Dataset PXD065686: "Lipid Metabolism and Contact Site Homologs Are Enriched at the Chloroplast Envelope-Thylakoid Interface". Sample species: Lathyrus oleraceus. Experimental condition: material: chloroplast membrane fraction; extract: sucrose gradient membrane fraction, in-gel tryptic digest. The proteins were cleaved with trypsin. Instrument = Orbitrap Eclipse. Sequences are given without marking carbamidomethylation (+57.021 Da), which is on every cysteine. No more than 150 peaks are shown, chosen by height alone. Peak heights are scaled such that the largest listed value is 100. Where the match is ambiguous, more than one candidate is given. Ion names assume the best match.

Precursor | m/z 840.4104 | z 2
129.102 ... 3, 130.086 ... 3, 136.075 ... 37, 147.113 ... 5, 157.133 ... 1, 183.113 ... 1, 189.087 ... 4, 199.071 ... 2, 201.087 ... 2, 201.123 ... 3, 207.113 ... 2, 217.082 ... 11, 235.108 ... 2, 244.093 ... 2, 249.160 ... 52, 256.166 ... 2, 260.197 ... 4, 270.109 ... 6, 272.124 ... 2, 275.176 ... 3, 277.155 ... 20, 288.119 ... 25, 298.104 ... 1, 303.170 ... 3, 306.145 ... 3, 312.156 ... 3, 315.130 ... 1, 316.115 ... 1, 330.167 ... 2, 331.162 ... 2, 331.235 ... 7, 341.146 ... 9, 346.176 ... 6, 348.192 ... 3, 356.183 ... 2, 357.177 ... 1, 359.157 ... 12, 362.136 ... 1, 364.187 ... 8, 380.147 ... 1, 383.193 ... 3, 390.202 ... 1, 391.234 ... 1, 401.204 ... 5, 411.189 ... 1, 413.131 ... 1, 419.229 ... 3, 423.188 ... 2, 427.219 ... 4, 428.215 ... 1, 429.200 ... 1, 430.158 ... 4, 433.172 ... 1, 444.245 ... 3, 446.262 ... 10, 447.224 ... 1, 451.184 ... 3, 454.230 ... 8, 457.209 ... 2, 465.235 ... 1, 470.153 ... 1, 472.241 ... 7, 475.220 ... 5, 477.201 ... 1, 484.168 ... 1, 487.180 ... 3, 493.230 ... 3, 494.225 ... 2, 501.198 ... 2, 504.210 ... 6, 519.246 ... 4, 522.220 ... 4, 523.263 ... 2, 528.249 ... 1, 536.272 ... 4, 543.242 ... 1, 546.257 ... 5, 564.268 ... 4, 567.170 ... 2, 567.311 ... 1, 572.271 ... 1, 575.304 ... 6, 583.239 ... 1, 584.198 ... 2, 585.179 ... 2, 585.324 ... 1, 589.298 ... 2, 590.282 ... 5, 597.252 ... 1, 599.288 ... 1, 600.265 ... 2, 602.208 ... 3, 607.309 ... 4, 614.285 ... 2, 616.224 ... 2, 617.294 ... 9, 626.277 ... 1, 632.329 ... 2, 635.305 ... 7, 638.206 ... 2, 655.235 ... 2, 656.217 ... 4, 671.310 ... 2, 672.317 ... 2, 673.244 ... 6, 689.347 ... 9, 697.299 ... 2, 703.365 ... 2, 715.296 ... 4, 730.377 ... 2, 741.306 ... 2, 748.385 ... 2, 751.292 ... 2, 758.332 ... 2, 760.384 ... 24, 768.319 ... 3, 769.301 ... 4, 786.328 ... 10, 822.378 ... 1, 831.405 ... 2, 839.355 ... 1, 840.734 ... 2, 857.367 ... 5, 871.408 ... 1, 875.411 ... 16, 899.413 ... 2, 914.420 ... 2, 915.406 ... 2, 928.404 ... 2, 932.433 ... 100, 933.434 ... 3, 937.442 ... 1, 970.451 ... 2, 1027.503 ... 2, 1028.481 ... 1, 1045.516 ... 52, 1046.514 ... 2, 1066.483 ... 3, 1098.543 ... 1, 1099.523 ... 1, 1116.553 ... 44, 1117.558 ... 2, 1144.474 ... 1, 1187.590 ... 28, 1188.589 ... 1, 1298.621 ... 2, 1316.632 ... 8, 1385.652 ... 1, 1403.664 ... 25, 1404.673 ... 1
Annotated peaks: y9 = 932.433, y10 = 1045.516, a2 = 249.160, y11 = 1116.553, Y immonium = 136.075, y12 = 1187.590, y14 = 1403.664, int SEA = 288.119, y7 = 760.384, b2 = 277.155, y8 = 875.411, int SEAA = 359.157, int SE = 217.082, y4 = 446.262, y6 = 689.347, b6-H2O = 617.294, y13 = 1316.632, b3 = 364.187, b6 = 635.305, y3 = 331.235, b3-H2O = 346.176, y5 = 575.304, int SEA-H2O = 270.109, b4-H2O = 475.220, int LSEA = 401.204, y1 = 147.113, b5-H2O = 546.257, int DANE = 430.158, b5 = 564.268, int SE-CO = 189.087, a6 = 607.309, y2 = 260.197, a5 = 536.272, b4 = 493.230, int LSE-H2O = 312.156, y1-NH3 = 130.086, y9 isotope = 933.434, int LS = 201.123, y1-H2O = 129.102, int LSE = 330.167, y9-H2O = 914.420, int NE = 244.093, y9-NH3 = 915.406, y10 isotope = 1046.514, int SE-H2O = 199.071, int EAA = 272.124, y13-H2O = 1298.621, b7-H2O = 730.377, y10-H2O = 1027.503, int AAL = 256.166, int EA = 201.087, b7 = 748.385, prec-H2O 2+ = 831.405, y10 2+ = 523.263, y11 isotope = 1117.558, a4 = 465.235, int ALGD = 357.177, y11-H2O = 1098.543, y14-H2O = 1385.652, y8-H2O 2+ = 429.200, y11-NH3 = 1099.523, y12 isotope = 1188.589, int EDA = 316.115, y10-NH3 = 1028.481, int ANE = 315.130, y14 isotope = 1404.673, int LS-H2O = 183.113, int EDA-H2O = 298.104
ID: YLSEAALGDANEDAIK
Est. probability: 0.99
Theoretical neutral mass: 1678.8050 Da
Intensity explained: 76%
Backbone bonds with an ion: 14 of 15
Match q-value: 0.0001
Precursor neutral mass: 1678.806 Da
Order not shown by the fragments: Y1-L2